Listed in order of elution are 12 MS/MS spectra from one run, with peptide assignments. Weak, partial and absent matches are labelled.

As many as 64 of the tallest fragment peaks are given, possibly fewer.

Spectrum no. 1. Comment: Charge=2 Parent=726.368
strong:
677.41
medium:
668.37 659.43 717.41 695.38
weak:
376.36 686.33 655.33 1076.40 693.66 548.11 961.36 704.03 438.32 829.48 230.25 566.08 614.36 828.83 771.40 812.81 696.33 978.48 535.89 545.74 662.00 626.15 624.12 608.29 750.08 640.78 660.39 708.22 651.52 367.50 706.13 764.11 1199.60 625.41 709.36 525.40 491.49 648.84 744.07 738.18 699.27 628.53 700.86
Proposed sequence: [+229.1629]-HASTS[+79.9663]PADK[+229.1629], 0.90; [+229.1629]-HAST[+79.9663]SPADK[+229.1629], 0.05
Fragment annotation for the first candidate:
y(1) 376.36
y(4) 659.43
b(2) 438.32
b(7) 961.36
b(8) 1076.40
y(6)-H3PO4 829.48
b(5)-H3PO4 695.38
b(8)-H3PO4 978.48
prec-H3PO4²⁺ 677.41
prec-H2O²⁺ 717.41
y(4)+i 660.39
b(5)-H3PO4+i 696.33

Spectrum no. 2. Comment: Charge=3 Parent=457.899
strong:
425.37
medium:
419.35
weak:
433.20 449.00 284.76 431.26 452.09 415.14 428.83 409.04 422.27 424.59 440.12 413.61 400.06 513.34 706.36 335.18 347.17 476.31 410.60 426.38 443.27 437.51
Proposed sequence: [+229.1629]-RLS[+79.9663]TEEATR, 0.98
Fragment annotation:
b(5)²⁺ 449.00
b(3)-H3PO4²⁺ 284.76
prec-H3PO4³⁺ 425.37
prec-H2O³⁺ 452.09

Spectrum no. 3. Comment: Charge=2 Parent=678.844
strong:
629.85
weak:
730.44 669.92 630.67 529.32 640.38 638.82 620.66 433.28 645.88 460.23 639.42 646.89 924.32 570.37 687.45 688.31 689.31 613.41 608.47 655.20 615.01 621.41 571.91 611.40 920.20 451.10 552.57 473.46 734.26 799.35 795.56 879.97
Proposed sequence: [+229.1629]-TES[+79.9663]PAEGK[+229.1629], 0.98
Fragment annotation:
y(2) 433.28
y(5) 730.44
b(2) 460.23
b(6) 924.32
b(3)-H3PO4 529.32
prec-H3PO4²⁺ 629.85
prec-H2O²⁺ 669.92

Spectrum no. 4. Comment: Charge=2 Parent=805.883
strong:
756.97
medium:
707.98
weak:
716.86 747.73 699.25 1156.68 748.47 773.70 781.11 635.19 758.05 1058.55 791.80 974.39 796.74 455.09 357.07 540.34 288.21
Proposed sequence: [+229.1629]-K[+229.1629]S[+79.9663]ASEDS[+79.9663]IR, 0.50; [+229.1629]-K[+229.1629]SAS[+79.9663]EDS[+79.9663]IR, 0.35
Fragment annotation for the first candidate:
y(2) 288.21
y(5) 699.25
b(6) 1156.68
y(3)-H3PO4 357.07
b(6)-H3PO4 1058.55
prec-H3PO4²⁺ 756.97

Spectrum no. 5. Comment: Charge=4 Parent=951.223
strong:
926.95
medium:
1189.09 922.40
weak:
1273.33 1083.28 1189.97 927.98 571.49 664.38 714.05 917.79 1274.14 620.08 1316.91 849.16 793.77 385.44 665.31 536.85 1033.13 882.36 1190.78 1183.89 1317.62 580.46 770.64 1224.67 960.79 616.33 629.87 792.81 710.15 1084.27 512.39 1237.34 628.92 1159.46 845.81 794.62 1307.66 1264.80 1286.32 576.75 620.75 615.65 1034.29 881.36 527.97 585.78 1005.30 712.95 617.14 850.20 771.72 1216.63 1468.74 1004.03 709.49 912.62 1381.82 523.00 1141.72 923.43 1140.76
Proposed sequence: [+229.1629]-K[+229.1629]LS[+79.9663]SSESPAPDTGSSAASGEADTSRPGTQQK[+229.1629], 0.25; [+229.1629]-K[+229.1629]LSS[+79.9663]SESPAPDTGSSAASGEADTSRPGTQQK[+229.1629], 0.20; [+229.1629]-K[+229.1629]LSSSES[+79.9663]PAPDTGSSAASGEADTSRPGTQQK[+229.1629], 0.20; [+229.1629]-K[+229.1629]LSSS[+79.9663]ESPAPDTGSSAASGEADTSRPGTQQK[+229.1629], 0.20
Fragment annotation for the first candidate:
y(9)²⁺ 616.33
y(15)²⁺ 881.36
y(17)²⁺ 960.79
y(20)²⁺ 1083.28
y(22)²⁺ 1189.09
y(23)²⁺ 1224.67
y(24)²⁺ 1273.33
y(25)²⁺ 1316.91
b(22)²⁺ 1286.32
b(3)-H3PO4²⁺ 385.44
b(6)-H3PO4²⁺ 536.85
b(7)-H3PO4²⁺ 580.46
b(8)-H3PO4²⁺ 628.92
b(9)-H3PO4²⁺ 664.38
b(11)-H3PO4²⁺ 770.64
b(22)-H3PO4²⁺ 1237.34
prec-H3PO4⁴⁺ 926.95

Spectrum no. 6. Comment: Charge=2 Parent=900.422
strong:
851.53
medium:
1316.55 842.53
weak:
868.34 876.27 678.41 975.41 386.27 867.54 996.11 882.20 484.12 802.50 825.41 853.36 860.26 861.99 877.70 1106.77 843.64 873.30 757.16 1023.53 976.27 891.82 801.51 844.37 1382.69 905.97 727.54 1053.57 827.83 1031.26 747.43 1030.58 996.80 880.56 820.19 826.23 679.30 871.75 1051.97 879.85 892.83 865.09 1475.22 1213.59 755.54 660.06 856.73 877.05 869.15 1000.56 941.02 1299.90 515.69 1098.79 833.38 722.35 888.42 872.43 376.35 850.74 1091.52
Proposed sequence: [+229.1629]-SS[+79.9663]PEDVVVTNSSNR, 0.80; [+229.1629]-S[+79.9663]SPEDVVVTNSSNR, 0.10
Fragment annotation for the first candidate:
y(6) 678.41
y(8) 876.27
y(9) 975.41
y(12) 1316.55
b(2) 484.12
b(5) 825.41
b(7) 1023.53
b(2)-H3PO4 386.27
prec-H3PO4²⁺ 851.53
y(6)+i 679.30
y(9)+i 976.27

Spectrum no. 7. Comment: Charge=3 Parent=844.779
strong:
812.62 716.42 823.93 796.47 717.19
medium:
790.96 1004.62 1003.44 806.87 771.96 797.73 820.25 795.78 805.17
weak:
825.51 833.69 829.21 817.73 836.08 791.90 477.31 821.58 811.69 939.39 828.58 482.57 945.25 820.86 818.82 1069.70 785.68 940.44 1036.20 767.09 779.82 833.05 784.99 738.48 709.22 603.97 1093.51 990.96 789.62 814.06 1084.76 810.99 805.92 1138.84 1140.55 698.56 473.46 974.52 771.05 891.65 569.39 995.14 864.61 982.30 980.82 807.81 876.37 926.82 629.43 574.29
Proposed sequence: [+229.1629]-SS[+79.9663]AIQM[+15.9949]GTPELEK[+229.1629]ETK[+229.1629], 0.45; [+229.1629]-S[+79.9663]SAIQM[+15.9949]GTPELEK[+229.1629]ETK[+229.1629], 0.40
Fragment annotation for the first candidate:
y(2) 477.31
y(4)²⁺ 482.57
y(8)²⁺ 716.42
y(9)²⁺ 767.09
y(10)²⁺ 795.78
b(5) 796.47
b(8)-H3PO4 1003.44
prec-H3PO4³⁺ 812.62

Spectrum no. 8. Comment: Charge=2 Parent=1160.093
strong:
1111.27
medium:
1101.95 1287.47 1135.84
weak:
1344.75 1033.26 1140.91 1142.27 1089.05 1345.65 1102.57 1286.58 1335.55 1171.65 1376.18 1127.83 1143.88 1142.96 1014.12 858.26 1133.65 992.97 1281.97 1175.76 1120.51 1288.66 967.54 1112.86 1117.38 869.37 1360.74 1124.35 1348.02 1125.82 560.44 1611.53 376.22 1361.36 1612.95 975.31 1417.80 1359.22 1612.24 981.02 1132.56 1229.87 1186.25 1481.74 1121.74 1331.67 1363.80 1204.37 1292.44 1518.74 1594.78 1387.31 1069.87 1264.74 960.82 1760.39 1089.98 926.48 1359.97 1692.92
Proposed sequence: [+229.1629]-ETS[+79.9663]PISSHPVTWQPSK[+229.1629], 0.65; [+229.1629]-ET[+79.9663]SPISSHPVTWQPSK[+229.1629], 0.10; [+229.1629]-ETSPIS[+79.9663]SHPVTWQPSK[+229.1629], 0.05; [+229.1629]-ETSPISS[+79.9663]HPVTWQPSK[+229.1629], 0.05
Fragment annotation for the first candidate:
y(1) 376.22
y(3) 560.44
y(8) 1171.65
y(13) 1692.92
y(15)²⁺ 981.02
b(10) 1344.75
a(8) 1120.51
prec-H3PO4²⁺ 1111.27
b(10)+i 1345.65

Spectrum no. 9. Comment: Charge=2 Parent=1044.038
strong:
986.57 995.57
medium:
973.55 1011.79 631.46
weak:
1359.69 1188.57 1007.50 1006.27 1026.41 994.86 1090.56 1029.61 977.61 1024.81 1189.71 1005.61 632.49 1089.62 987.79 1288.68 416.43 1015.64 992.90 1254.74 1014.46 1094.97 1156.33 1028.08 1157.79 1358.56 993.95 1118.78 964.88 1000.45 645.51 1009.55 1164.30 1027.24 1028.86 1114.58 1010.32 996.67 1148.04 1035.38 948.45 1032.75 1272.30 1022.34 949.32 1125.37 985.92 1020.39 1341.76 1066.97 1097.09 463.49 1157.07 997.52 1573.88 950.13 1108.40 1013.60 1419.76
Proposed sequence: [+229.1629]-ADASSLTVDVTS[+79.9663]PASK[+229.1629], 0.80; [+229.1629]-ADASSLTVDVT[+79.9663]SPASK[+229.1629], 0.10
Fragment annotation for the first candidate:
y(2) 463.49
y(4) 631.46
b(2) 416.43
b(9) 1089.62
b(10) 1188.57
y(8)-H3PO4 1015.64
y(9)-H3PO4 1114.58
y(14)-H3PO4 1573.88
b(12)-H3PO4 1358.56
prec-H3PO4²⁺ 994.86
y(4)+i 632.49
b(10)+i 1189.71

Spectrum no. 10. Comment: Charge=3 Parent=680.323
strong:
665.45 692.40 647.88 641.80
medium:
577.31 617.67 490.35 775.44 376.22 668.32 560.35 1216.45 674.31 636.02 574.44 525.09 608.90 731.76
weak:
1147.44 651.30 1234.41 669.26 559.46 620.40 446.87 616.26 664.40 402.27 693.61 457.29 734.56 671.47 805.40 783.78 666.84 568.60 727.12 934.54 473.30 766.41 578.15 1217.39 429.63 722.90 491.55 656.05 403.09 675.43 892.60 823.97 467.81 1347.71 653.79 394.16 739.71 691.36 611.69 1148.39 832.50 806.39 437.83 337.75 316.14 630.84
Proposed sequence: [+229.1629]-GGLYNS[+79.9663]MDSLDSNK[+229.1629], 0.99
Fragment annotation:
y(1) 376.22
y(2) 490.35
y(3) 577.31
y(4) 692.40
y(5) 805.40
y(6) 892.60
y(6)²⁺ 446.87
b(3) 457.29
b(4) 620.40
b(8) 1147.44
b(8)²⁺ 574.44
b(9) 1234.41
b(9)²⁺ 617.67
b(11)²⁺ 731.76
b(12)²⁺ 775.44
b(13)²⁺ 832.50
y(2)-NH3 473.30
y(3)-NH3 560.35
b(6)-H3PO4²⁺ 402.27
b(7)-H3PO4 934.54
b(7)-H3PO4²⁺ 467.81
b(8)-H3PO4²⁺ 525.09
b(9)-H2O 1216.45
b(9)-H2O²⁺ 608.90
b(10)-H2O²⁺ 665.45
b(11)-H2O²⁺ 722.90
b(12)-H2O²⁺ 766.41
a(2) 316.14
prec-H3PO4³⁺ 647.88
y(3)+i 578.15
y(5)+i 806.39
b(8)+i 1148.39
b(9)-H2O+i 1217.39

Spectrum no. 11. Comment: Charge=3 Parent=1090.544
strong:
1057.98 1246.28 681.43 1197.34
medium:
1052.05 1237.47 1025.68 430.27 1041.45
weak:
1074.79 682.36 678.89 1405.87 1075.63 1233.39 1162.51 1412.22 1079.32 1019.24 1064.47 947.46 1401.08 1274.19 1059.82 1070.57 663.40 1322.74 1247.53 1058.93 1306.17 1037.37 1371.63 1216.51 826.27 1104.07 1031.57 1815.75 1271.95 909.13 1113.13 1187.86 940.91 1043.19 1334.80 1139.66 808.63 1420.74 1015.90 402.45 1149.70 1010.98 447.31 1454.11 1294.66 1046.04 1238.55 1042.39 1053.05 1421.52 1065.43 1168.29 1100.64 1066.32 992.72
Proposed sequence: [+229.1629]-TVPAT[+79.9663]PPRTGS[+79.9663]PLTVATGNDQAATEAK[+229.1629], 0.70; [+229.1629]-TVPATPPRT[+79.9663]GS[+79.9663]PLTVATGNDQAATEAK[+229.1629], 0.20
Fragment annotation for the first candidate:
y(2) 447.31
y(7) 947.46
y(10) 1233.39
y(11) 1334.80
y(12) 1405.87
y(16) 1815.75
y(22)²⁺ 1246.28
y(25)²⁺ 1420.74
b(2) 430.27
b(17)²⁺ 1019.24
b(20)²⁺ 1162.51
b(25)²⁺ 1412.22
y(10)-NH3 1216.51
y(25)-H3PO4²⁺ 1371.63
b(5)-H3PO4 681.43
b(8)-H3PO4 1031.57
b(11)-H3PO4²⁺ 678.89
b(20)-H3PO4²⁺ 1113.13
y(22)-H3PO4²⁺ or y(21)²⁺ 1197.34
y(22)-H2O²⁺ or y(22)-NH3²⁺ 1237.47
prec-H3PO4³⁺ 1057.98
b(5)-H3PO4+i 682.36

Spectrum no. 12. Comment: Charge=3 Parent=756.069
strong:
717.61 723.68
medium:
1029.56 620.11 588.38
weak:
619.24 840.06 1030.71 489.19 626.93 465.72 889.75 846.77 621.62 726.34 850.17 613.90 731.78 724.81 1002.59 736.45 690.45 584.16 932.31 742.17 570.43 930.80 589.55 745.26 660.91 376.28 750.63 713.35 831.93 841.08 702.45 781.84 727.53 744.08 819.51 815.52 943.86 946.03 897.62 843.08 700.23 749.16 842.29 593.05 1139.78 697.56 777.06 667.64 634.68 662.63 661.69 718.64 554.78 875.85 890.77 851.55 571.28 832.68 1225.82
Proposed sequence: [+229.1629]-SGFVPNVVHSS[+79.9663]EEVIK[+229.1629], 0.50; [+229.1629]-SGFVPNVVHS[+79.9663]SEEVIK[+229.1629], 0.45
Fragment annotation for the first candidate:
y(1) 376.28
y(2) 489.19
y(3) 588.38
y(4) 717.61
y(8)²⁺ 619.24
b(7)²⁺ 465.72
b(8) 1029.56
b(13)²⁺ 840.06
b(14)²⁺ 889.75
b(15)²⁺ 946.03
y(7)-H3PO4 1002.59
y(9)-H3PO4²⁺ or b(4) 620.11
b(12)-H3PO4²⁺ or y(11)-H3PO4²⁺ 726.34
prec-H3PO4³⁺ 723.68
y(3)+i 589.55
b(8)+i 1030.71

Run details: The sample comes from Mus musculus. Sample details: material: striatum; treatment: L-DOPA; extract: phosphopeptide enrichment (Fe-NTA). Proteolysis was carried out with trypsin. The spectra come from Orbitrap Fusion, and fragmentation was by CID. Fragment masses are of low resolution, good to about 0.5 m/z.